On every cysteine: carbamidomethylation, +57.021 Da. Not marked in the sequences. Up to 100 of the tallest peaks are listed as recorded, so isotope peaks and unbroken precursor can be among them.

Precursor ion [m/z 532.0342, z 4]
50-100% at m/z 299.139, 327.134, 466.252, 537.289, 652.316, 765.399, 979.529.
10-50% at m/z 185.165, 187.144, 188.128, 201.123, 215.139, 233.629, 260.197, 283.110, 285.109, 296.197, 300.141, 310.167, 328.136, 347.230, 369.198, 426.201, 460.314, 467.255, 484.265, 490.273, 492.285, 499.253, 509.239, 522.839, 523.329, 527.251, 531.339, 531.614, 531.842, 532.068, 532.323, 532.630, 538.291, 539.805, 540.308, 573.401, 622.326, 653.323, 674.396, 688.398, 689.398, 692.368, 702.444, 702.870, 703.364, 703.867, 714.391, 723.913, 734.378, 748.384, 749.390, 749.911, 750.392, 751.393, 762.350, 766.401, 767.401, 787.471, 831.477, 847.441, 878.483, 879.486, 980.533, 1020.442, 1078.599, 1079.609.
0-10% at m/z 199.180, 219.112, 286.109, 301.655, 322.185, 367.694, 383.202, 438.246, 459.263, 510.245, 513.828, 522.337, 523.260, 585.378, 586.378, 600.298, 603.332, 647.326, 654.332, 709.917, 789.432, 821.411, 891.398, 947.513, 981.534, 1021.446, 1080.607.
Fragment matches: y_4^2+ at 233.629, y_3 at 369.198, y_7^2+ at 383.202, int YYV at 426.201, y_4 at 466.252, y_4 13C at 467.255, y_9^2+ at 490.273, int YYVT at 527.251, y_5 at 537.289, y_5 13C at 538.291, y_10^2+ at 539.805, y_10^2+ 13C at 540.308, y_6 at 652.316, y_6 13C at 653.323, y_6 13C2 at 654.332, y_12^2+ at 702.870, y_7 at 765.399, y_7 13C at 766.401, y_7 13C2 at 767.401, y_8 at 878.483, y_8 13C at 879.486, y_9 at 979.529, y_9 13C at 980.533, y_9 13C2 at 981.534, y_10 at 1078.599, y_10 13C at 1079.609, y_10 13C2 at 1080.607
Sequence: KFETSKYYVTIIDAPGHR
Assignment confidence: 99%
Modifications: none
Molecular formula: C98H149N25O28
Precursor error: +3.4 ppm

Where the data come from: The sample is from Homo sapiens. The sample: material: cell lysate tryptic digest; method: 1D RP UHPLC-MS/MS, 600 min gradient. Fragmentation | HCD.